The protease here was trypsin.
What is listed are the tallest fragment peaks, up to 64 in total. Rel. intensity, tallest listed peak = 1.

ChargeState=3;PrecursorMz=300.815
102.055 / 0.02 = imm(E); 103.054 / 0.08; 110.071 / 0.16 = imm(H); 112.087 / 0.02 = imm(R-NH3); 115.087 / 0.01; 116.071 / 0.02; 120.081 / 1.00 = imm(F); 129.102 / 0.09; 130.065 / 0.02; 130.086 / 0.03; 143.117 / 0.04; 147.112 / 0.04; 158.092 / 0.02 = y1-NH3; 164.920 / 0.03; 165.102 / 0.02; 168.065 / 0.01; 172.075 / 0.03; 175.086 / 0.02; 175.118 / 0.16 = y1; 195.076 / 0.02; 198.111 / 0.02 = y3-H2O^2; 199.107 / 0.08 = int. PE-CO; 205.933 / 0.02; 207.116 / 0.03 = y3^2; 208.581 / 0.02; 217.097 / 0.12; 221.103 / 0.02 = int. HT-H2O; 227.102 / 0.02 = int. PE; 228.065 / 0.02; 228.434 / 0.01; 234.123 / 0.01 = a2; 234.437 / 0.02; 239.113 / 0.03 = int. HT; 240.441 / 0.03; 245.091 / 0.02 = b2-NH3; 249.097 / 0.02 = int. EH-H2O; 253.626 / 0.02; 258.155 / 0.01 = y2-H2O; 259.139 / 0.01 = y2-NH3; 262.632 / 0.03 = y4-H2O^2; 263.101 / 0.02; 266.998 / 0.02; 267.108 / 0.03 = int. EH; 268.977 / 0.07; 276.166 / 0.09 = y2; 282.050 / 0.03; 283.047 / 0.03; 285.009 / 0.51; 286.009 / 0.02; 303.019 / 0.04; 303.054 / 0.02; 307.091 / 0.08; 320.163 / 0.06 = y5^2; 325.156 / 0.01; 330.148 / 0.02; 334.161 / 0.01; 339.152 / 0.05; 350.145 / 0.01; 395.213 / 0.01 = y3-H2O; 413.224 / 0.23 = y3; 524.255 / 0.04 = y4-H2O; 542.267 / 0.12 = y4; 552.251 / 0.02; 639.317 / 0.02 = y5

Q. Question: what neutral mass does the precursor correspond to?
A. First m/z − 1.00728, then × 3: 899.423 Da.

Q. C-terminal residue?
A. Arginine (R)

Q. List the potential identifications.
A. FNPEHTR
Probability: 0.99

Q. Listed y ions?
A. y1, y2, y3, y4 and y5.